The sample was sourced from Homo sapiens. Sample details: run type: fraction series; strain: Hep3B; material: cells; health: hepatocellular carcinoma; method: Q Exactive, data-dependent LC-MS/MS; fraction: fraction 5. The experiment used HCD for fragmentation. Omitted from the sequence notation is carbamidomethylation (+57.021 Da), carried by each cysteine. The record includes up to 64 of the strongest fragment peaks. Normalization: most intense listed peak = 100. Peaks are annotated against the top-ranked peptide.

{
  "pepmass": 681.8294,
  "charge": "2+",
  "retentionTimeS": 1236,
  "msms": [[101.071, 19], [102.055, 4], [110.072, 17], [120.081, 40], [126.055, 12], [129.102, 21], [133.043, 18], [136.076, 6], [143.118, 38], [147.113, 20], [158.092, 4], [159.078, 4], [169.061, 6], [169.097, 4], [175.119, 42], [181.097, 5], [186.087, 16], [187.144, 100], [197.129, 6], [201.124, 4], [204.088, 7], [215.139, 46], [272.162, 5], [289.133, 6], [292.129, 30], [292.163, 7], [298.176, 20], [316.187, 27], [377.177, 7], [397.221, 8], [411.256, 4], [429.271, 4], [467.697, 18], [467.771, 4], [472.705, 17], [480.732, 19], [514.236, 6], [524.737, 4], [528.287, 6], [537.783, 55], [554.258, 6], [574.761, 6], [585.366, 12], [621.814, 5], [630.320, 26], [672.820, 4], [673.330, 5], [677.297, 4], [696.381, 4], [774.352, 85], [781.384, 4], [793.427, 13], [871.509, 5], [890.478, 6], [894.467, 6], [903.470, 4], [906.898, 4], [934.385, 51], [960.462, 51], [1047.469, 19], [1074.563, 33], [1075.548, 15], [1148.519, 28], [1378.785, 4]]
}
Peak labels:
  175.119 y1
  377.177 y3
  514.236 y4
  677.297 y5
  774.352 y6
  934.385 y7
  467.697 y7++
  1047.469 y8
  1148.519 y9
  574.761 y9++
  215.139 b2
  316.187 b3
  429.271 b4
  158.092 y1-NH3
  197.129 b2-H2O
  298.176 b3-H2O
  411.256 b4-H2O
  187.144 a2
  672.820 p-H2O++
  110.072 imm(H)
  133.043 imm(C(cam))
  136.076 imm(Y)
Best hit: TLTLCPYHSDR, 0.99
Modified residues: only the fixed ones | Molecular formula: C58H91N17O19S | Theoretical neutral mass: 1361.6398 Da | Precursor mass error: +3.3 ppm | Bond coverage: 8 of 10 | Source protein: 26S proteasome non-ATPase regulatory subunit 2 (PSMD2, Q13200) | Protein's organism: Homo sapiens | Precursor neutral mass: 1361.644 Da | Residues whose order the peaks leave open: T1-L2, S9-D10